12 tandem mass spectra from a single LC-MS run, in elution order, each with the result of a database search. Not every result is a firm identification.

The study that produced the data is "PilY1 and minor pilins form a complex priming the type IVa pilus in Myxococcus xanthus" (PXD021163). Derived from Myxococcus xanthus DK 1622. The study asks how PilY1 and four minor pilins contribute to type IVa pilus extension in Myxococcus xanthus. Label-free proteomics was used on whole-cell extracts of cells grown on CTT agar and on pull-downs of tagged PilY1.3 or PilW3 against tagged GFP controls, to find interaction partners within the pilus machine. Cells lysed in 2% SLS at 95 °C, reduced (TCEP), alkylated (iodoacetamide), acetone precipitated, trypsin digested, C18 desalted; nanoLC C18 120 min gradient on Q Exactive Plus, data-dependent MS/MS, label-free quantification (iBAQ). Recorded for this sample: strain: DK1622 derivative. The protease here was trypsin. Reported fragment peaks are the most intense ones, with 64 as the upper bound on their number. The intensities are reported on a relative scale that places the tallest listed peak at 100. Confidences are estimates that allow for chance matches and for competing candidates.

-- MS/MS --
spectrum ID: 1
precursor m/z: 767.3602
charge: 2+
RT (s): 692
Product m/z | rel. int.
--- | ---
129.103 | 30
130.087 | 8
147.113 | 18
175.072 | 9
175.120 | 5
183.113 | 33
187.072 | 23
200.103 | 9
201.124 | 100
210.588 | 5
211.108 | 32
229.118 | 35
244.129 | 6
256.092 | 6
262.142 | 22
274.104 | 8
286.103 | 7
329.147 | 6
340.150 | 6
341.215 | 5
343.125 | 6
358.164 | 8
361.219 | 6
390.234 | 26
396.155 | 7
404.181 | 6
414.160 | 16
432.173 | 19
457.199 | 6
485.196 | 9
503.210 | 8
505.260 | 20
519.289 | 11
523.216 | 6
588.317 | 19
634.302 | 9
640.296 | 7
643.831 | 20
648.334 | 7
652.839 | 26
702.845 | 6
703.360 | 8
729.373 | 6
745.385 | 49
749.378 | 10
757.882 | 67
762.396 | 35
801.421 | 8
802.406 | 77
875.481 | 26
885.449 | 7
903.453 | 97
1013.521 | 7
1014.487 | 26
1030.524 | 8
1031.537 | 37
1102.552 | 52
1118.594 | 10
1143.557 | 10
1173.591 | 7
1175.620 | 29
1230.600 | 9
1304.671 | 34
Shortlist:
  SSEGAAQTGPQ(+0.98)GTVSR	firm
Chemical formula: C60H100N20O27
Error: -0.5 ppm
Organism: Myxococcus xanthus
Identified fragments:
b2: 175.072
y1: 175.120
int. GAA: 200.103
int. SEG-H2O: 256.092
int. SEG: 274.104
b3-H2O: 286.103
int. EGAA: 329.147
b4-H2O: 343.125
y3: 361.219
a5: 404.181
b5-H2O: 414.160
b5: 432.173
b6-H2O: 485.196
b6: 503.210
y5: 519.289
y6: 648.334
y7: 745.385
y8: 802.406
y9-H2O: 885.449
y9: 903.453
y10-NH3: 1014.487
y11: 1102.552
y12: 1173.591
y13: 1230.600

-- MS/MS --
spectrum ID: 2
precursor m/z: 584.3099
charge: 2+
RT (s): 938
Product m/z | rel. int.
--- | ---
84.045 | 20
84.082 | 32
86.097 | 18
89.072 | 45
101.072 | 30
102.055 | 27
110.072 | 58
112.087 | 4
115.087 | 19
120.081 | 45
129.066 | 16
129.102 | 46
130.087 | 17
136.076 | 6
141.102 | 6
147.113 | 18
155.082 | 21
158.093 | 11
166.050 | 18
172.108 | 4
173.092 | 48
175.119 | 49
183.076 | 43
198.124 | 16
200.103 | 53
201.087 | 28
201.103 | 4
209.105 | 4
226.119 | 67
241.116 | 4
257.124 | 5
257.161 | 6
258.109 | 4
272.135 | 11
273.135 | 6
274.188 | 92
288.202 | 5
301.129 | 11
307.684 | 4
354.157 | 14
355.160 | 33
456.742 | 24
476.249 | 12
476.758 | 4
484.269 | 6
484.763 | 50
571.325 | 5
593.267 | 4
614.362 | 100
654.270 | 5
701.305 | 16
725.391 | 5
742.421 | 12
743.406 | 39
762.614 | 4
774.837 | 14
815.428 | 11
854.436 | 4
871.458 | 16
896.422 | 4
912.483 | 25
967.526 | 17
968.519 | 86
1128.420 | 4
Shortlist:
  AQPQQ(+0.98)PAATVR	fair
  AQPQ(+0.98)QPAATVR	speculative
The site of the modification is ambiguous.
Organism: Myxococcus xanthus
Identified fragments (best match):
Q-NH3 immonium: 84.045
Q immonium: 101.072
R-NH3 immonium: 112.087
int. AT-H2O: 155.082
y1-NH3: 158.093
a2: 172.108
int. AT: 173.092
y1: 175.119
b2-NH3: 183.076
int. QP-CO: 198.124
b2: 200.103
int. QP: 226.119
y2-NH3: 257.161
int. QQ(+0.98): 258.109
y2: 274.188
y6(2+): 307.684
int. PQQ(+0.98): 355.160
y9-NH3(2+): 476.249
y9(2+): 484.763
y6: 614.362
y7-H2O: 725.391
y7: 743.406
y8-NH3: 854.436
y8: 871.458
y9: 968.519

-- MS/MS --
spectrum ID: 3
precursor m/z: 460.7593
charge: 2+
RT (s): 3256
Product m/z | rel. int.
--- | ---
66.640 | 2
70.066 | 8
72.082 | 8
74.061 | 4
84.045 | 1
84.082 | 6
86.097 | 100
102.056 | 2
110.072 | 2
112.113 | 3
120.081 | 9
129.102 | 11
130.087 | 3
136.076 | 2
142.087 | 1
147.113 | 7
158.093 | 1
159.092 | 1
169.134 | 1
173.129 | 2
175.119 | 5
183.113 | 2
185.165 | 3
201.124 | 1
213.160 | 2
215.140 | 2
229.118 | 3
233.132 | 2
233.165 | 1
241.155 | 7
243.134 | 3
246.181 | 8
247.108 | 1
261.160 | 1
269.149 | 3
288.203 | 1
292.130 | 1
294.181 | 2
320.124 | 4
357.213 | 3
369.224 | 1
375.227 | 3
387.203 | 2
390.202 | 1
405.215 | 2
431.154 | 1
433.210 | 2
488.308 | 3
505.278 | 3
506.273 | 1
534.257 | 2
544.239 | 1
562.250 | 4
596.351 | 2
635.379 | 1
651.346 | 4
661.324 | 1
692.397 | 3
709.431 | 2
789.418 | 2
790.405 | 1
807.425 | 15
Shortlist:
  LN(+0.98)GFLEVK	firm
Chemical formula: C43H69N9O13
Error: +2.8 ppm
Organism: Myxococcus xanthus
Identified fragments:
V immonium: 72.082
E-H2O immonium: 84.045
K-NH3 immonium: 84.082
L/I immonium: 86.097
E immonium: 102.056
F immonium: 120.081
y1-H2O: 129.102
y1-NH3: 130.087
y1: 147.113
a2: 201.124
int. LE-CO: 215.140
b2: 229.118
int. FL-CO: 233.165
int. LE: 243.134
y2: 246.181
int. FL: 261.160
int. N(+0.98)GF: 320.124
y3-H2O: 357.213
y3: 375.227
int. FLE: 390.202
a4: 405.215
b4: 433.210
y4: 488.308
y5: 635.379
y6: 692.397
y7-H2O: 789.418
y7-NH3: 790.405
y7: 807.425

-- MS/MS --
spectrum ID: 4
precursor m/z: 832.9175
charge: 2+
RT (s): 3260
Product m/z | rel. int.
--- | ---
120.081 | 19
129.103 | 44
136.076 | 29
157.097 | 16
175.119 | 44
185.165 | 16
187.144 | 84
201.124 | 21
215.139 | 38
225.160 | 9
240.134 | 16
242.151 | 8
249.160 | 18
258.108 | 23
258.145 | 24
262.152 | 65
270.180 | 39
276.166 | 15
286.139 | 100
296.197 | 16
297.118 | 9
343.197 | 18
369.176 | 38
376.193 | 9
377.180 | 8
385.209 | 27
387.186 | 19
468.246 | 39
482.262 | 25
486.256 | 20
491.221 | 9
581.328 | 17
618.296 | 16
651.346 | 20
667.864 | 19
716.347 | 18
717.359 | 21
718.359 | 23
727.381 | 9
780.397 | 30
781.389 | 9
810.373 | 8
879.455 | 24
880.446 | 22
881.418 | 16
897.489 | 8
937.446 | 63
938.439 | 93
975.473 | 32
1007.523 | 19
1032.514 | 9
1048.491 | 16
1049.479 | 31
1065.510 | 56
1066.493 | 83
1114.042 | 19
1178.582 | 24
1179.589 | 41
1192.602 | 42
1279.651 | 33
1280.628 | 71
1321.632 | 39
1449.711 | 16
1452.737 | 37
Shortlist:
  GDIVTIQGYVQNN(+0.98)SR	fair
  GDIVTIQGYVQN(+0.98)NSR	speculative
The site of the modification is ambiguous.
Organism: Myxococcus xanthus
Identified fragments (best match):
Y immonium: 136.076
y1: 175.119
int. TI-CO: 187.144
int. VT: 201.124
int. TI: 215.139
int. IQ: 242.151
a3: 258.145
y2: 262.152
b3: 286.139
int. TIQ: 343.197
y3: 377.180
b4: 385.209
b5-H2O: 468.246
b5: 486.256
y4: 491.221
b6-H2O: 581.328
y6: 718.359
y7: 881.418
y8: 938.439
y9-H2O: 1048.491
y9-NH3: 1049.479
y9: 1066.493
y10: 1179.589
y11: 1280.628

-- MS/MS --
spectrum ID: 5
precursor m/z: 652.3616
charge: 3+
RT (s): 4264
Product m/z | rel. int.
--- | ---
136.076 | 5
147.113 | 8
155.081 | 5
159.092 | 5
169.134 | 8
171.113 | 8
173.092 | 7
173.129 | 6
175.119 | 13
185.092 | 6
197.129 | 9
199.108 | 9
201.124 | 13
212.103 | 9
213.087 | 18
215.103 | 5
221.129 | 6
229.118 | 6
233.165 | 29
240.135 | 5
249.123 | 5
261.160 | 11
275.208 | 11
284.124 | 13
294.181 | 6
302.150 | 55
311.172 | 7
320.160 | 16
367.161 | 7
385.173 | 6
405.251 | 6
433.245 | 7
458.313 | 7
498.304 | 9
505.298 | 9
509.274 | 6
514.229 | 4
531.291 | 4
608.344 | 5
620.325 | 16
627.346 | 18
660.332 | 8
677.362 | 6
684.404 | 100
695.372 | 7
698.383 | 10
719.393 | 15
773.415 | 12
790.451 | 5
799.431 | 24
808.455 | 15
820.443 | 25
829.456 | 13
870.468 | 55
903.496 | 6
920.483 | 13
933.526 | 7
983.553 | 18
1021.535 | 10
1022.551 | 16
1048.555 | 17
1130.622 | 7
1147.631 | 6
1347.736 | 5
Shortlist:
  VPTPNVSLVDLTVN(+0.98)TEKK	firm
Chemical formula: C86H147N21O30
Error: +0.4 ppm
Organism: Myxococcus xanthus
Identified fragments:
y1: 147.113
a2: 169.134
b2: 197.129
y2: 275.208
y5-NH3(2+): 302.150
int. PNV: 311.172
y4: 505.298
b5: 509.274
b6: 608.344
y5: 620.325
b7-H2O: 677.362
b7: 695.372
y6: 719.393
b8-H2O: 790.451
b8: 808.455
y7: 820.443
y15(2+): 829.456
y8: 933.526
b10: 1022.551
y9: 1048.555
y10: 1147.631
y12: 1347.736

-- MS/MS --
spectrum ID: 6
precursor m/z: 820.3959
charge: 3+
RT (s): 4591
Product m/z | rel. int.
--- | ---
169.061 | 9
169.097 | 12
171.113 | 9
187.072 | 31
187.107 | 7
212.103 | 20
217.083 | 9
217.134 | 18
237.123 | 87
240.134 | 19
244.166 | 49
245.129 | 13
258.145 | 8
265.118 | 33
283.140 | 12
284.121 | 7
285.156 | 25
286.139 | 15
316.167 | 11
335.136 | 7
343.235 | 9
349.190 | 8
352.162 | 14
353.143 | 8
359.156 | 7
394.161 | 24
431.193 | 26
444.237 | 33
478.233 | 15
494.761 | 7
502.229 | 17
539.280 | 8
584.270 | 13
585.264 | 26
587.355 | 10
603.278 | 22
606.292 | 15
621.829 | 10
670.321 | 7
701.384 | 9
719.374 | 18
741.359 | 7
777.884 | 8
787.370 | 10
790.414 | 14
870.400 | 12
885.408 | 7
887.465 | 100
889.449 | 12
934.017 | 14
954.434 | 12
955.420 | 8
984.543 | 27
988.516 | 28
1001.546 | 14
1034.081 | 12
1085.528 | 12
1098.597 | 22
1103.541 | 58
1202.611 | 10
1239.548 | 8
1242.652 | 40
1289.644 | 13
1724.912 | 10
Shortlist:
  EGVPFAN(+0.98)ATPNASVDTPALQEMAK	fair
Identified fragments:
b2-H2O: 169.061
b2: 187.072
a3: 258.145
int. PNA: 283.140
b3: 286.139
int. PFA: 316.167
y3: 349.190
int. AN(+0.98)AT: 359.156
int. PFAN(+0.98): 431.193
y8(2+): 444.237
y4: 478.233
y9(2+): 494.761
int. PFAN(+0.98)A: 502.229
int. PALQE: 539.280
int. PNASVD: 584.270
int. PFAN(+0.98)AT: 603.278
y5: 606.292
int. PALQEM: 670.321
y6: 719.374
y15-NH3(2+): 777.884
b8: 787.370
y7: 790.414
b9-H2O: 870.400
y8: 887.465
y9: 988.516
y10-H2O: 1085.528
y10: 1103.541
y11: 1202.611
y12: 1289.644

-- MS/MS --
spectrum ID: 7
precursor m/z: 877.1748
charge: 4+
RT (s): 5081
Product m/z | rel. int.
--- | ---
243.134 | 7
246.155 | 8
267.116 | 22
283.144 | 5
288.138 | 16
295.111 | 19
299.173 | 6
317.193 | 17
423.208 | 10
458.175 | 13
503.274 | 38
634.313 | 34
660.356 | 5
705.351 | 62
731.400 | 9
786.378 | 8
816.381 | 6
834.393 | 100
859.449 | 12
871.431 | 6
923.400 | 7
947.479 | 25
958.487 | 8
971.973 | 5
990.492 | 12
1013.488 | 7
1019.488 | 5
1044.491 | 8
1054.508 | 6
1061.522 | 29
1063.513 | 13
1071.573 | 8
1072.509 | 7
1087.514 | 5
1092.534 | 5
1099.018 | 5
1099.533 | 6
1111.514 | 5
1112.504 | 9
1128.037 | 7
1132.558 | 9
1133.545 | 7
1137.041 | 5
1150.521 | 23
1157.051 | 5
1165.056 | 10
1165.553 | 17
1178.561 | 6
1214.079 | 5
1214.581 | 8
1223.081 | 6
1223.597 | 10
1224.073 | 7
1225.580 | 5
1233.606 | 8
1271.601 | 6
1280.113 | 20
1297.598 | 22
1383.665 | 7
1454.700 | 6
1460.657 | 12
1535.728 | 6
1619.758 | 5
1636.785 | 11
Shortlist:
  MVGYTQQN(+0.98)GIRPWSHLTSGGTTANIEAMWAAR	tentative
Identified fragments:
int. IE: 243.134
y2: 246.155
b3: 288.138
int. ANI: 299.173
y3: 317.193
y4: 503.274
y5: 634.313
y6: 705.351
y7-H2O: 816.381
y7: 834.393
b8: 923.400
y8: 947.479
y9-NH3: 1044.491
y9: 1061.522
b30(3+): 1087.514
y30(3+): 1092.534
b21-H2O(2+): 1128.037
y10: 1132.558
b21(2+): 1137.041
b22-H2O(2+): 1178.561
b23-H2O(2+): 1214.079
b23-NH3(2+): 1214.581
b23(2+): 1223.081
y11: 1233.606
b24-NH3(2+): 1271.601
b24(2+): 1280.113
y15: 1535.728
b14: 1619.758
y16: 1636.785

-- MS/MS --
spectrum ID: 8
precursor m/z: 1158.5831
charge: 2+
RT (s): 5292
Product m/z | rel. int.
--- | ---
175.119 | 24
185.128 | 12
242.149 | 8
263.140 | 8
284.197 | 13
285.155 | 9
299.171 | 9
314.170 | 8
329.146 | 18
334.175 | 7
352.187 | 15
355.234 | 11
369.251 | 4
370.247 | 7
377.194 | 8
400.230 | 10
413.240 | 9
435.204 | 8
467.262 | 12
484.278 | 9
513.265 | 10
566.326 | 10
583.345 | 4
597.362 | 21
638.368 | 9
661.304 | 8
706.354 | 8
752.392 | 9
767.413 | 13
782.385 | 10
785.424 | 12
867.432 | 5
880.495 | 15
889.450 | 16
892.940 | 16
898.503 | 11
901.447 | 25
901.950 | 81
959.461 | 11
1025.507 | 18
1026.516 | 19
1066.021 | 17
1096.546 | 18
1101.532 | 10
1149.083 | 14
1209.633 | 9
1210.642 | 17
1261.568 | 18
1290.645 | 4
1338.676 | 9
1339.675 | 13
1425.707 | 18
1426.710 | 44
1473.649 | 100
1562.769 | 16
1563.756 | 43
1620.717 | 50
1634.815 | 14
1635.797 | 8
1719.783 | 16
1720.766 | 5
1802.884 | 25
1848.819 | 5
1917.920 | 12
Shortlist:
  ALGGVDPAAHSELAGTFTALMER selected as M+2	firm
Chemical formula: C100H160N28O33S
Organism: Myxococcus xanthus
Identified fragments:
y1: 175.119
b2: 185.128
b3: 242.149
b4: 299.171
int. ELA: 314.170
int. GGVD: 329.146
int. PAAH: 377.194
y3: 435.204
b6: 513.265
b9: 752.392
y7: 867.432
b10: 889.450
y17-NH3(2+): 892.940
y17(2+): 901.447
y17(2+) iso1: 901.950
y9: 1025.507
y9 iso1: 1026.516
y10: 1096.546
y11: 1209.633
y11 iso1: 1210.642
y12: 1338.676
y12 iso1: 1339.675
y13: 1425.707
y13 iso1: 1426.710
y14: 1562.769

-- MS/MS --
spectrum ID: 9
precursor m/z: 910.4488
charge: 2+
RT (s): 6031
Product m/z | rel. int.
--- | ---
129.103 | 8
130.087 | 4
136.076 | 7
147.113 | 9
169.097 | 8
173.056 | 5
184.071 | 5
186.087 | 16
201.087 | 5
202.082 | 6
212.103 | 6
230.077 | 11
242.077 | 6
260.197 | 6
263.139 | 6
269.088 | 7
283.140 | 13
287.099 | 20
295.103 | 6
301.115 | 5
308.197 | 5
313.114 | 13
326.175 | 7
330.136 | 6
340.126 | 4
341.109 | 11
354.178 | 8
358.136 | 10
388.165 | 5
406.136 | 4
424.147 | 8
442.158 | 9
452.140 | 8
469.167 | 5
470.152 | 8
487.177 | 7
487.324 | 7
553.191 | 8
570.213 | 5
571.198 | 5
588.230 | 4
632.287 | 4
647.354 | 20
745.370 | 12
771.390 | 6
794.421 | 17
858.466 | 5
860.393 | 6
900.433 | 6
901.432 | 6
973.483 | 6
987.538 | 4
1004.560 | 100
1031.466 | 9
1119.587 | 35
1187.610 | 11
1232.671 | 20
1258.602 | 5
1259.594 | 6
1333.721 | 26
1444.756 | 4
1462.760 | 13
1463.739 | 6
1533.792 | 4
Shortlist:
  GN(+0.98)NAETLDPLFC(+57.02)NLLK	good
Chemical formula: C79H126N20O27S
Error: +0.5 ppm
Organism: Myxococcus xanthus
Identified fragments:
y1-H2O: 129.103
y1-NH3: 130.087
y1: 147.113
b2: 173.056
int. NA: 186.087
int. AE: 201.087
int. N(+0.98)N-CO: 202.082
int. N(+0.98)N: 230.077
y2: 260.197
b3-H2O: 269.088
b3: 287.099
int. N(+0.98)NA: 301.115
b4-H2O: 340.126
b4-NH3: 341.109
b4: 358.136
int. C(+57.02)NL: 388.165
b5-H2O: 469.167
b5-NH3: 470.152
b5: 487.177
y4: 487.324
b6-H2O: 570.213
b6-NH3: 571.198
b6: 588.230
int. PLFC(+57.02)N: 632.287
y5: 647.354
int. PLFC(+57.02)NL: 745.370
y6: 794.421
y8-NH3: 987.538
y8: 1004.560
y9: 1119.587
y10: 1232.671
y11: 1333.721
y12-H2O: 1444.756
y12: 1462.760
y13: 1533.792

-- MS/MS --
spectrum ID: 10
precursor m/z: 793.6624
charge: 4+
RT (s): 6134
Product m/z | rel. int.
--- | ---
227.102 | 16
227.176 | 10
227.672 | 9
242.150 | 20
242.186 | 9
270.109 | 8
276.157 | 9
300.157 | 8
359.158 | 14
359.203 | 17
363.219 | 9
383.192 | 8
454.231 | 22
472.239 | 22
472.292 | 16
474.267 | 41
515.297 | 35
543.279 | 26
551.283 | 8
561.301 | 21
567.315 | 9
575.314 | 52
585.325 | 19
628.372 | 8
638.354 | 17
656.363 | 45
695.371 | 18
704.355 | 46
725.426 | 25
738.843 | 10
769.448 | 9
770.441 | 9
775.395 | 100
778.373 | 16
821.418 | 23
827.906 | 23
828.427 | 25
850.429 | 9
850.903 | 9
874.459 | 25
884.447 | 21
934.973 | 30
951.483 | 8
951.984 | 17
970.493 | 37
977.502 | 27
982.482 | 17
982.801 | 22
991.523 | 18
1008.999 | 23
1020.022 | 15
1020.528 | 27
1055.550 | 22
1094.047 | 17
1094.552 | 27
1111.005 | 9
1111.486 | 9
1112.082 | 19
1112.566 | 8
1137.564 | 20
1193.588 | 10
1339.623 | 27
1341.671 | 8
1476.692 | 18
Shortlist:
  LAISEAAIQSGLDAIQIHGGMGYVAETGIER selected as M+1	firm
Chemical formula: C137H224N38O46S
Organism: Myxococcus xanthus
Identified fragments:
int. IQ: 242.150
int. LDA: 300.157
int. SEAA: 359.158
y4: 474.267
b6-H2O: 567.315
y5: 575.314
b6: 585.325
b7-H2O: 638.354
b7: 656.363
y6: 704.355
y14(2+): 738.843
b8: 769.448
y7: 775.395
y16-NH3(2+): 850.903
y8: 874.459
y18(2+): 951.483
y18(2+) iso1: 951.984
y19(2+): 1008.999
y21(2+): 1094.047
y10: 1094.552
y22(2+): 1137.564
y13: 1339.623
y14: 1476.692

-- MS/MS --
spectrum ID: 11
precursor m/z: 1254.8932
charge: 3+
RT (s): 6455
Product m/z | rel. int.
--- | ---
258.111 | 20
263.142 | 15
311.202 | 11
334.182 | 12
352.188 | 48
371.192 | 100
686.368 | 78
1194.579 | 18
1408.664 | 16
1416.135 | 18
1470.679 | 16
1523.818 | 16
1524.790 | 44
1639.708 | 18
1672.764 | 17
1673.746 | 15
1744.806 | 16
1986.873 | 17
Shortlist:
  LQELGMQMDEMLENLDQASDEFGGEQHPELAEK selected as M+1	good
Chemical formula: C157H245N41O60S3
Organism: Myxococcus xanthus
Identified fragments:
int. QE: 258.111
b3: 371.192
y6: 686.368
y11: 1194.579
y25(2+): 1416.135
y13: 1470.679
y29(2+): 1639.708
y15: 1672.764
y18: 1986.873

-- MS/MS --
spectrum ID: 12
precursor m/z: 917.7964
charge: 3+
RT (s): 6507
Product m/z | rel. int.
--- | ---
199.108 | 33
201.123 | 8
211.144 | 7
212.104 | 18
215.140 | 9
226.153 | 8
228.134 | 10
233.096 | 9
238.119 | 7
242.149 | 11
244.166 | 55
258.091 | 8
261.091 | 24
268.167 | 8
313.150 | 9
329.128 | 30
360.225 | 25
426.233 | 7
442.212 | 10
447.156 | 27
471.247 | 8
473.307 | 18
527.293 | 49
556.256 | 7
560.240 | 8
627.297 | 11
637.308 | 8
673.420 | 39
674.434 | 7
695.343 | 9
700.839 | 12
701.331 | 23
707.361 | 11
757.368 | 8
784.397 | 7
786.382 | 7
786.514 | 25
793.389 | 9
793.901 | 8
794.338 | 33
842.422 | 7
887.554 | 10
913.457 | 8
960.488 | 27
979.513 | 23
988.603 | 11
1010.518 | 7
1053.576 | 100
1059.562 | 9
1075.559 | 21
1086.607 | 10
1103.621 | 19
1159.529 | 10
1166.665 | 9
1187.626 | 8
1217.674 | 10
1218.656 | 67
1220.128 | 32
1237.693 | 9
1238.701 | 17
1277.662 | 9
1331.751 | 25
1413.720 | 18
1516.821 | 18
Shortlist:
  MEADIYAPC(+57.02)ALGGAIN(+0.98)DTTLSLLNVK	firm
Chemical formula: C119H195N29O41S2
Error: +6.1 ppm
Organism: Myxococcus xanthus
Identified fragments:
int. LGG: 228.134
a2: 233.096
int. ALG: 242.149
b2: 261.091
int. APC(+57.02): 329.128
y3: 360.225
int. PC(+57.02)AL: 442.212
b4: 447.156
y4: 473.307
int. PC(+57.02)ALGG: 556.256
b5: 560.240
y6: 673.420
y7: 786.514
b7: 794.338
y8: 887.554
y19(2+): 979.513
y9: 988.603
y10-NH3: 1086.607
y10: 1103.621
y11: 1218.656
y12: 1331.751
y15: 1516.821